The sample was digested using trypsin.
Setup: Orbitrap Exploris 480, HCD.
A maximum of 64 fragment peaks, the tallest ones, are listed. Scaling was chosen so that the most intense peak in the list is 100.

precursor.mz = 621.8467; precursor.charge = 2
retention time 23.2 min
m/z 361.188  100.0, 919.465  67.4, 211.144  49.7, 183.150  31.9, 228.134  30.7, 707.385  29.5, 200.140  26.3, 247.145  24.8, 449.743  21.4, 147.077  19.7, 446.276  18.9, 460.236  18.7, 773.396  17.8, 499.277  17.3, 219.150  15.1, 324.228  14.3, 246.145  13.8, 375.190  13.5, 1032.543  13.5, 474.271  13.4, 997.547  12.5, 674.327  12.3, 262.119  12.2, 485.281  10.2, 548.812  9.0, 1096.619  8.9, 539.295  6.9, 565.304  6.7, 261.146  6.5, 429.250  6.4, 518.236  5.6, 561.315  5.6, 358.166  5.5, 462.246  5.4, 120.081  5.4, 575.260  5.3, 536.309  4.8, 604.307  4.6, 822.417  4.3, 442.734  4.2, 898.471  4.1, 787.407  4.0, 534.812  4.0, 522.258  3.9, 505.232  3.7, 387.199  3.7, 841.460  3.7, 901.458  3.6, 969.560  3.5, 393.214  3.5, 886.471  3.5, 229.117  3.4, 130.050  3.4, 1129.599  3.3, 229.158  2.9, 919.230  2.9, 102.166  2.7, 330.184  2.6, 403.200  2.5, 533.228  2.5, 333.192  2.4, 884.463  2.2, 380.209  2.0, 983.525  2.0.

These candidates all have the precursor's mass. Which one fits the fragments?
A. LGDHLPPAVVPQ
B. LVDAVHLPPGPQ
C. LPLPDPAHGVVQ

Final answer: C, LPLPDPAHGVVQ.

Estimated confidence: 0.99
Fragment matches:
147.08 y1+
246.15 y2+
539.30 y5+
707.39 y7+
822.42 y8+
919.47 y9+
460.24 y9++
1032.54 y10+
1129.60 y11+
565.30 y11++
211.14 b2+
324.23 b3+
536.31 b5+
841.46 b8+
898.47 b9+
449.74 b9++
997.55 b10+
499.28 b10++
1096.62 b11+
548.81 b11++
130.05 y1-NH3+
228.13 y2-H2O+
229.12 y2-NH3+
403.20 y8-NH3++
901.46 y9-H2O+
183.15 a2+
462.25 int PAHGV
518.24 int PDPAH
561.32 int PAHGVV
575.26 int PDPAHG